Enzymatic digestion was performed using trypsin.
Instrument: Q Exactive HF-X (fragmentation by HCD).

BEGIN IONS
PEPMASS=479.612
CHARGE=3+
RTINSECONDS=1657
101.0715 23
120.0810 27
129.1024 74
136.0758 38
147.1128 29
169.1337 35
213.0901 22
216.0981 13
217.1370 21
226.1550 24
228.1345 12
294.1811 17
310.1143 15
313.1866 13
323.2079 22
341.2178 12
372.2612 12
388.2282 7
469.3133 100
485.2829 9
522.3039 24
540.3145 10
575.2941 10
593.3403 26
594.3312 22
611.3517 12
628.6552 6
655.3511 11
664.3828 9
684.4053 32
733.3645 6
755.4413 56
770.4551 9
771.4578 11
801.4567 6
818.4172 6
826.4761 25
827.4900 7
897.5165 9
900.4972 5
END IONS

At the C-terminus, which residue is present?
That is lysine (K).

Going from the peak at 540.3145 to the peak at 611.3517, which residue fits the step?
The difference is 71.0372, which corresponds to alanine (A), residue mass 71.0371.

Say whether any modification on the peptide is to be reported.
The answer is no.

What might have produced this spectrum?
1. QAIINAAASQPPKK, secure, 99%

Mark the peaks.
147.1128 y1 +K
372.2612 y3 +PK
469.3133 y4 +P
684.4053 y6 +SQ
755.4413 y7 +A
826.4761 y8 +A
897.5165 y9 +A
313.1866 b3 +QAI
540.3145 b5 +IN
611.3517 b6 +A
129.1024 y1-H2O
522.3039 b5-H2O
593.3403 b6-H2O
594.3312 b6-NH3
664.3828 b7-H2O
101.0715 a1
216.0981 internal SQ
226.1550 internal PK
228.1345 internal IN
323.2079 internal PPK
341.2178 internal IIN

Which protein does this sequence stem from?
Zinc finger protein 532 (Znf532, Q6NXK2), residues 552 to 565; number of other genes with the same peptide: 1.

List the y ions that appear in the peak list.
y1, y3, y4, y6, y7, y8 and y9.

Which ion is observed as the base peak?
The ion y4 accounts for m/z 469.3133: the last 4 residues (PPKK), charge 1+.

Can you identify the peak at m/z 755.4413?
That peak, m/z 755.4413, is y7: the last 7 residues (ASQPPKK), charge 1+.